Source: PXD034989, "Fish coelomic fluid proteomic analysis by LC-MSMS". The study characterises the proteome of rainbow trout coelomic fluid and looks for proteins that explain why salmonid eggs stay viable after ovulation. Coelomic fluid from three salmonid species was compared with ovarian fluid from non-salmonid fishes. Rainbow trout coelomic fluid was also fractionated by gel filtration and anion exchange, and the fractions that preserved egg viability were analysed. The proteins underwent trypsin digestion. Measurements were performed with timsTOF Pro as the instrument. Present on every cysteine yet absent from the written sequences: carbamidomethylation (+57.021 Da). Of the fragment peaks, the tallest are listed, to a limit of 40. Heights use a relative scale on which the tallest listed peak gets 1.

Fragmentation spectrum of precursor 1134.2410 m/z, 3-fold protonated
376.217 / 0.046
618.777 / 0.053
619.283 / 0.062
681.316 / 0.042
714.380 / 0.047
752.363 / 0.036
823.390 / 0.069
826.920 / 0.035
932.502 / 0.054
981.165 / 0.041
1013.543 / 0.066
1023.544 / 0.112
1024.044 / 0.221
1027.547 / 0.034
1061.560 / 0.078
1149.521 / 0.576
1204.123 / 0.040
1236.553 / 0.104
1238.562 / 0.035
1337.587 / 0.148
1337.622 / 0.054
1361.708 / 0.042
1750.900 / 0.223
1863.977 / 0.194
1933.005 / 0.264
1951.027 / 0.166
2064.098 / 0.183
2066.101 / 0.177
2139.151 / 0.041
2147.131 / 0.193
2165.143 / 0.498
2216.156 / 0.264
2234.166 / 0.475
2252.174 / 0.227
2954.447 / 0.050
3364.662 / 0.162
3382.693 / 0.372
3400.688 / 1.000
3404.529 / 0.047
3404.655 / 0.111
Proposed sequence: LDSLERPFAVSITSYALSLTSPGGDAASM[Oxidation]AQTK
Assignment confidence: 0.90
Modified residues: oxidation on M29; Formula: C147H238N38O52S; Calculated mass: 3399.6868 Da; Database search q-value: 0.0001; From protein: Complement component 4 (LOC115163315, A0A673ZM44); Precursor neutral mass: 3399.701 Da; Order taken from the database: L1-R6, P7-A16, P22-D25, S28-M29, Q31-K33
Ions assigned: y3 376.217; y6 681.316; y7 752.363; y8 823.390; y12 1149.521; y13 1236.553; y13²⁺ 618.777; y14 1337.587; b6 714.380; b16 1750.900; b17 1863.977; b17²⁺ 932.502; b18 1951.027; b19 2064.098; b20 2165.143; b21 2252.174; b29 2954.447; b18-H2O 1933.005; b19-H2O²⁺ 1023.544; b19-NH3²⁺ 1024.044; b20-H2O 2147.131; b21-H2O 2234.166; precursor 3400.688; y13²⁺+i 619.283